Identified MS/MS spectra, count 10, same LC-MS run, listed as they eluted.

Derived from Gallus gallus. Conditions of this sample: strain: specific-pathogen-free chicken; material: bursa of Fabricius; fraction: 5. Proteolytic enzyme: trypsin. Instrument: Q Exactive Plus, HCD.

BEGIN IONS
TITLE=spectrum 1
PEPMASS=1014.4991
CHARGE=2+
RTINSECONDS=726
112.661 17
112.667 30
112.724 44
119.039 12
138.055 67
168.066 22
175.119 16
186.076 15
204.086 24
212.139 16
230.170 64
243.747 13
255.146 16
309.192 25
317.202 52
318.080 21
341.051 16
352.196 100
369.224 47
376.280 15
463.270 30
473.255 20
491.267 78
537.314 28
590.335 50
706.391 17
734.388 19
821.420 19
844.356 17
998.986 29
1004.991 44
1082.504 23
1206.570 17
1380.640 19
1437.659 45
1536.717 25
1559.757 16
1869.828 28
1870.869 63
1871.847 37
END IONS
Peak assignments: 175.119 y1; 230.170 tag ion; 255.146 y2-NH3; 317.202 b1; 352.196 y3-NH3; 369.224 y3; 463.270 a3; 473.255 b3-H2O; 491.267 b3; 537.314 y5; 590.335 b4; 706.391 a6; 734.388 b6; 821.420 b7; 1004.991 prec-H2O²⁺; 1206.570 y12; 1380.640 y14; 1437.659 y15; 1536.717 y16
Matches:
#1 [TMT6plex]-SSSVGSSSSSYSASPAPPR as its M+1 isotope - very strong
Molecular formula: C81[13C]4H136N23[15N]O33; Intensity explained: 56%; Protein match: Desmoplakin spectrin-like domain-containing protein (LOC107050955, A0A8V0Y0I0)

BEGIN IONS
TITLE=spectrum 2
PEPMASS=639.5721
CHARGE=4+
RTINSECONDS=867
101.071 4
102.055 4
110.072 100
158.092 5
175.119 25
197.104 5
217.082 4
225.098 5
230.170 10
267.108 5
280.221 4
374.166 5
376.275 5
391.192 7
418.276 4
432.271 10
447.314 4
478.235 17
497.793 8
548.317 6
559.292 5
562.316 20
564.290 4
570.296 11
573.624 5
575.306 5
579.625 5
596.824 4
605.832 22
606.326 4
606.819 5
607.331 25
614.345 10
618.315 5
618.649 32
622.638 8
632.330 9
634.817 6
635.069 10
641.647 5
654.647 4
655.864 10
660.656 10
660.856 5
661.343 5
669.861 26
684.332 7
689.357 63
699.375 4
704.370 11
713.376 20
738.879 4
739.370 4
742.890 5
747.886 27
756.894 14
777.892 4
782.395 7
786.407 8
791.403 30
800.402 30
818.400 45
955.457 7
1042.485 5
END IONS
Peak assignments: 101.071 imm(Q); 102.055 imm(E); 110.072 imm(H); 158.092 y1-NH3; 175.119 y1; 197.104 internal SH-CO; 217.082 internal ES; 225.098 internal SH; 230.170 tag ion; 267.108 internal HE; 374.166 y3-NH3; 391.192 y3; 432.271 b3²⁺; 478.235 y9²⁺; 497.793 b4²⁺; 562.316 b5²⁺; 575.306 y5; 579.625 b11³⁺; 596.824 b6-H2O²⁺; 605.832 b6²⁺; 622.638 b12³⁺; 632.330 y6; 634.817 prec-H2O⁴⁺; 635.069 prec-NH3⁴⁺; 641.647 b13³⁺; 660.656 b14³⁺; 660.856 b7-H2O²⁺; 661.343 b7-NH3²⁺; 669.861 b7²⁺; 684.332 b15³⁺; 689.357 y7; 704.370 b8-H2O²⁺; 713.376 b8²⁺; 747.886 b9-H2O²⁺; 756.894 b9²⁺; 791.403 b10-H2O²⁺; 800.402 b10²⁺; 818.400 y8; 955.457 y9; 1042.485 y10
Matches:
#1 [TMT6plex]-K[TMT6plex]FEMESQSSSHEGGALSER as its M+1 isotope - very strong
Molecular formula: C101[13C]8H174N28[15N]2O38S; Intensity explained: 78%; Protein match: Transcription factor 20 (TCF20, A0A8V0Y6B2)

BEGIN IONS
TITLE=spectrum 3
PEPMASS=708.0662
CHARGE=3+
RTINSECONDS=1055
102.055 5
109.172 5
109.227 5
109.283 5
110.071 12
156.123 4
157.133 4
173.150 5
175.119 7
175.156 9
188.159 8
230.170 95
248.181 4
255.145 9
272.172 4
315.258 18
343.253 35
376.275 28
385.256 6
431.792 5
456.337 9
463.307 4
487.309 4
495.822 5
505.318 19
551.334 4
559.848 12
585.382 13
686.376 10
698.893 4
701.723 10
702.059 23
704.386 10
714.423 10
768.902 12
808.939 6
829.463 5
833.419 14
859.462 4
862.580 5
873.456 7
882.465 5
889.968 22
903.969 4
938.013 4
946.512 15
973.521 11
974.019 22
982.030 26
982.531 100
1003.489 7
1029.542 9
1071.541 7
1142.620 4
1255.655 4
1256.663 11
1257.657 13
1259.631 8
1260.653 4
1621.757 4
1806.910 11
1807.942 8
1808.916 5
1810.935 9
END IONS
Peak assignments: 102.055 imm(E); 230.170 tag ion; 315.258 a1; 343.253 b1; 376.275 y1; 431.792 y3²⁺; 456.337 b2; 487.309 y2-H2O; 495.822 y4²⁺; 505.318 y2; 551.334 y5-NH3²⁺; 559.848 y5²⁺; 585.382 b3; 701.723 prec-H2O³⁺; 702.059 prec-NH3³⁺; 704.386 y7²⁺; 714.423 b4; 768.902 y8²⁺; 808.939 b9²⁺; 833.419 y9²⁺; 862.580 y3; 873.456 b10²⁺; 889.968 y10²⁺; 1003.489 b6; 1259.631 b8
Matches:
#1 [TMT6plex]-LLEEC[Carbamidomethyl]EQQK[TMT6plex]EK[TMT6plex] as its M+1 isotope - very strong
Molecular formula: C83[13C]12H160N19[15N]3O29S; Intensity explained: 50%; Protein match: Desmoplakin spectrin-like domain-containing protein (LOC107050955, A0A8V0Y0I0)

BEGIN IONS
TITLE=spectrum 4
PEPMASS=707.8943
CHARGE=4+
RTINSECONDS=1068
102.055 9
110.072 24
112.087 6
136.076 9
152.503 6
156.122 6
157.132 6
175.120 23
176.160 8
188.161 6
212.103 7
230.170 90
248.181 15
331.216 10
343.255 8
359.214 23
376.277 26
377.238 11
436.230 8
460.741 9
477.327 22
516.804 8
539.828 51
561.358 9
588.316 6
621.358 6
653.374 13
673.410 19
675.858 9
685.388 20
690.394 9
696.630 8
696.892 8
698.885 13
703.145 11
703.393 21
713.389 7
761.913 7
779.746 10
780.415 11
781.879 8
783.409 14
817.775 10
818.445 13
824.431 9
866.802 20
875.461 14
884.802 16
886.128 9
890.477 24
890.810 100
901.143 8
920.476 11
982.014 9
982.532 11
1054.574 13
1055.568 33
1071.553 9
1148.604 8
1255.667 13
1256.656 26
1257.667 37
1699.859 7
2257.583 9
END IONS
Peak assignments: 102.055 imm(E); 230.170 tag ion; 376.277 y1; 377.238 b1; 477.327 y2; 539.828 y5²⁺; 561.358 b3; 653.374 b7²⁺; 690.394 b4; 696.892 b8²⁺; 703.145 prec-H2O⁴⁺; 703.393 prec-NH3⁴⁺; 713.389 y12³⁺; 761.913 y9²⁺; 817.775 y15³⁺; 875.461 b11²⁺
Matches:
#1 [TMT6plex]-FLAEEK[TMT6plex]ESNQDEK[TMT6plex]DTK[TMT6plex] as its M+1 isotope - very strong
Molecular formula: C112[13C]16H207N25[15N]4O41; Intensity explained: 31%; Protein match: E3 ubiquitin-protein ligase (DTX3L, A0A8V0ZF21)

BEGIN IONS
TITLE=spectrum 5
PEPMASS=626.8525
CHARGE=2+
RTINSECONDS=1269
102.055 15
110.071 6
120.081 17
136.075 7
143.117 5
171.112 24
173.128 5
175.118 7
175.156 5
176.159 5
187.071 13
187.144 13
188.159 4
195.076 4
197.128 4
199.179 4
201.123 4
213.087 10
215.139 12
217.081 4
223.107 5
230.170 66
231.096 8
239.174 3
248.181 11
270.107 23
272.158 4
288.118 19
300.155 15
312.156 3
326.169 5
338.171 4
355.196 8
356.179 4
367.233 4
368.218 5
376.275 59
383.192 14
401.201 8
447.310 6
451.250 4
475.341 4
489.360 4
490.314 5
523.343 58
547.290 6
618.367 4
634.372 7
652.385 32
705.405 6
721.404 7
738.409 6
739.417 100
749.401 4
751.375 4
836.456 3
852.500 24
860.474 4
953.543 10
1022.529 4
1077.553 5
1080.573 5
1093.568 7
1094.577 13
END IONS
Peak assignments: 102.055 imm(E); 120.081 imm(F); 143.117 a2; 171.112 b2; 173.128 internal LS-CO; 187.071 internal GE; 187.144 internal TL-CO; 197.128 internal TL-H2O; 201.123 internal LS; 213.087 internal ET-H2O; 215.139 internal TL; 217.081 internal SE; 230.170 tag ion; 231.096 internal ET; 270.107 internal GET-H2O; 272.158 a3; 288.118 internal GET; 300.155 b3; 376.275 y1; 383.192 b4-H2O; 401.201 b4; 523.343 y2; 634.372 y3-H2O; 652.385 y3; 721.404 y4-H2O; 739.417 y4; 852.500 y5; 953.543 y6
Matches:
#1 LGETLSEFK[TMT6plex] - very strong
Molecular formula: C54[13C]4H94N11[15N]O18; Intensity explained: 75%

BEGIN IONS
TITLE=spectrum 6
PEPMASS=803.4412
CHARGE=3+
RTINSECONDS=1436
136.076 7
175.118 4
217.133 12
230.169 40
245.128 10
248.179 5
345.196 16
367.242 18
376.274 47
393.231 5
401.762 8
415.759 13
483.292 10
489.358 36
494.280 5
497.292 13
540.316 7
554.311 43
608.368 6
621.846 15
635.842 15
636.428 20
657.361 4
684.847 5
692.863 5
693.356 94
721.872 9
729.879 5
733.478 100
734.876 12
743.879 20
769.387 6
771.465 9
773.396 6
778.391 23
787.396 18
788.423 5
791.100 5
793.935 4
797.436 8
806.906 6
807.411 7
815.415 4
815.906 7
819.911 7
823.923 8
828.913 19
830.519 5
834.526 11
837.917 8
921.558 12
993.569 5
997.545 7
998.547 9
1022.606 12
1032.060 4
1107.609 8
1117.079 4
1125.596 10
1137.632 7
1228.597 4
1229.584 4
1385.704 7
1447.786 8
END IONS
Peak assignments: 136.076 imm(Y); 217.133 internal PF-CO; 230.169 tag ion; 245.128 internal PF; 345.196 b1; 367.242 y4²⁺; 376.274 y1; 415.759 b4²⁺; 489.358 y2; 497.292 b5²⁺; 554.311 b6²⁺; 635.842 b7²⁺; 636.428 y3; 684.847 b8-NH3²⁺; 693.356 b8²⁺; 733.478 y4; 734.876 b9-H2O²⁺; 743.879 b9²⁺; 778.391 b10-H2O²⁺; 787.396 b10²⁺; 797.436 prec-NH3³⁺; 828.913 b11-H2O²⁺; 834.526 y5; 837.917 b11²⁺; 921.558 y6; 993.569 b5; 1022.606 y7; 1032.060 y14²⁺; 1107.609 b6; 1137.632 y8; 1385.704 b8
Matches:
#1 [TMT6plex]-DK[TMT6plex]GAYNYDTSTPFLK[TMT6plex] as its M+1 isotope - very strong
Molecular formula: C102[13C]12H174N21[15N]3O32; Intensity explained: 76%; Protein match: Alpha-mannosidase (MAN2A1, A0A8V0Y7C8)

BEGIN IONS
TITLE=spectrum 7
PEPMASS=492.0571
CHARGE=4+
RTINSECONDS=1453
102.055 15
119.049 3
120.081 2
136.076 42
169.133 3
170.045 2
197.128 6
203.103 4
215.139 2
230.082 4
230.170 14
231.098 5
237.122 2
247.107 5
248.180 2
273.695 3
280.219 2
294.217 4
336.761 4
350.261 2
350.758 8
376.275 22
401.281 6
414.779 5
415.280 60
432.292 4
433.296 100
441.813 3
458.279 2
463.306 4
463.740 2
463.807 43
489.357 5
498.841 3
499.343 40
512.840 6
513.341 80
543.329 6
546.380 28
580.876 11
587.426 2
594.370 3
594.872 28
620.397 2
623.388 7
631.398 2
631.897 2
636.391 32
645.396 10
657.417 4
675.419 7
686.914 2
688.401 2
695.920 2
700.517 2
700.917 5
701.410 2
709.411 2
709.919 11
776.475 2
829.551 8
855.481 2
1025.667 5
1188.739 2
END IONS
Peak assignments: 102.055 imm(E); 136.076 imm(Y); 169.133 internal PV-CO; 197.128 internal PV; 203.103 internal TE-CO; 230.170 tag ion; 231.098 internal TE; 273.695 y3²⁺; 294.217 b1²⁺; 350.758 b2²⁺; 376.275 y1; 415.280 b3²⁺; 433.296 y2; 463.807 b4²⁺; 513.341 b5²⁺; 546.380 y3; 587.426 b1; 594.872 b6²⁺; 636.391 b7-H2O²⁺; 645.396 b7²⁺; 657.417 y4-H2O; 675.419 y4; 700.517 b2; 700.917 b8-H2O²⁺; 701.410 b8-NH3²⁺; 709.919 b8²⁺; 776.475 y5; 829.551 b3; 1025.667 b5; 1188.739 b6
Matches:
#1 [TMT6plex]-K[TMT6plex]LEPVYTELGK[TMT6plex] as its M+1 isotope - very strong
Molecular formula: C83[13C]12H157N16[15N]3O24; Intensity explained: 79%

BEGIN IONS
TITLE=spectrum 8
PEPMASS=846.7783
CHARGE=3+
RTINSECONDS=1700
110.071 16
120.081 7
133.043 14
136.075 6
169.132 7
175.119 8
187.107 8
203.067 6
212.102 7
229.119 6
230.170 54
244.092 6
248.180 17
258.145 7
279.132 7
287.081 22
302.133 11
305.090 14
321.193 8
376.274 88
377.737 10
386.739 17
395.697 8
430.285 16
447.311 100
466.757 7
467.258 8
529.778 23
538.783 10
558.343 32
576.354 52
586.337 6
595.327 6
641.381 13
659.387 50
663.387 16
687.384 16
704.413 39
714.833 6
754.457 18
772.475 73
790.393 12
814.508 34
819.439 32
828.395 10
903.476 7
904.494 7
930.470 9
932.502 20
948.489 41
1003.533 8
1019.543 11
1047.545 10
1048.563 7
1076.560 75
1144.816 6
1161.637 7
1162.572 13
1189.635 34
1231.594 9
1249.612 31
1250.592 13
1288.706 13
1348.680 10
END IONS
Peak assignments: 133.043 imm(C(cam)); 187.107 internal VS; 203.067 internal SD; 229.119 internal VE; 230.170 tag ion; 244.092 internal DQ; 258.145 internal SGL; 287.081 internal C[Carbamidomethyl]SG-H2O; 302.133 internal VSD; 305.090 internal C[Carbamidomethyl]SG; 376.274 y1; 430.285 b2; 447.311 y2; 558.343 b3; 576.354 y3; 641.381 b4-H2O; 659.387 b4; 687.384 y4-NH3; 704.413 y4; 754.457 b5-H2O; 772.475 b5; 819.439 y5; 930.470 y6-H2O; 932.502 b6; 948.489 y6; 1019.543 b7; 1047.545 y7; 1048.563 a8; 1076.560 b8; 1162.572 y8; 1189.635 b9; 1231.594 y9-H2O; 1249.612 y9; 1288.706 b10; 1348.680 y10
Matches:
#1 [TMT6plex]-SIQTIC[Carbamidomethyl]SGLVSDVEDQEAK[TMT6plex] as its M+1 isotope - very strong
Molecular formula: C101[13C]8H183N25[15N]2O39S; Intensity explained: 76%; Protein match: Round spermatid basic protein 1 like (RSBN1L, A0A8V0Y5U2)

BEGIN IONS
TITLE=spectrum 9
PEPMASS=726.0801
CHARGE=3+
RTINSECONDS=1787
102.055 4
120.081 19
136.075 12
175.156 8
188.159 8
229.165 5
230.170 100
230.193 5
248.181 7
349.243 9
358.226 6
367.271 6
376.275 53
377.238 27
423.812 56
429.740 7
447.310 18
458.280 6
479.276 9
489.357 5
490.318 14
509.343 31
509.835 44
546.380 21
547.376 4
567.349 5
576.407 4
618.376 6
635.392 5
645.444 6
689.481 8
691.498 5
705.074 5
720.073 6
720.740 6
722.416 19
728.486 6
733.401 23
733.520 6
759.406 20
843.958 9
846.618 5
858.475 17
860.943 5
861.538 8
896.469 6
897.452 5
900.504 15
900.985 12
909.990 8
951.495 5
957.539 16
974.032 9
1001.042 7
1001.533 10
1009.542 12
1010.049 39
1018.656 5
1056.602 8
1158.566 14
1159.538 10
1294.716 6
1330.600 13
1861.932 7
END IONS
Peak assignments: 120.081 imm(F); 136.075 imm(Y); 230.170 tag ion; 349.243 a1; 367.271 y2²⁺; 376.275 y1; 377.238 b1; 423.812 y3²⁺; 490.318 b2; 509.835 y5²⁺; 567.349 y6²⁺; 618.376 b3; 720.073 prec-H2O³⁺; 722.416 y8²⁺; 733.401 b4; 733.520 y2; 843.958 y10²⁺; 846.618 y3; 896.469 b5; 900.504 y11²⁺; 900.985 b11²⁺; 1018.656 y5; 1158.566 b7; 1330.600 b9
Matches:
#1 [TMT6plex]-FLQDYFDGN[Deamidated]LK[TMT6plex]K[TMT6plex] - very strong
Molecular formula: C94[13C]12H161N18[15N]3O27; Intensity explained: 56%; Protein match: Protein disulfide-isomerase A3 (PDIA3, Q8JG64)

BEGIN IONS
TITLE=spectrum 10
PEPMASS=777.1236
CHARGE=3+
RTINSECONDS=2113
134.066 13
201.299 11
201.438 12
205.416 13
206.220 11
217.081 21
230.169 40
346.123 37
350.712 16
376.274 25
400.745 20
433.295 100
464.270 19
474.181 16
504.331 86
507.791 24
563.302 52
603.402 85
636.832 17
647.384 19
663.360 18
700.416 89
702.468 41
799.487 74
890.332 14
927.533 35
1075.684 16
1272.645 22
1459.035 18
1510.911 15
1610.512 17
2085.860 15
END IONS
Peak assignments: 217.081 internal SE; 230.169 tag ion; 346.123 internal SEE; 376.274 y1; 433.295 y2; 474.181 internal QSEE; 504.331 y3; 603.402 y4; 700.416 b5; 702.468 y5; 799.487 b6; 927.533 b7; 1272.645 b10
Matches:
#1 [TMT6plex]-QASLAVQSEELLQVVAGK[TMT6plex] as its M+1 isotope - very strong
Molecular formula: C97[13C]8H180N24[15N]2O32; Intensity explained: 66%; Protein match: Kinectin (KTN1, Q90631)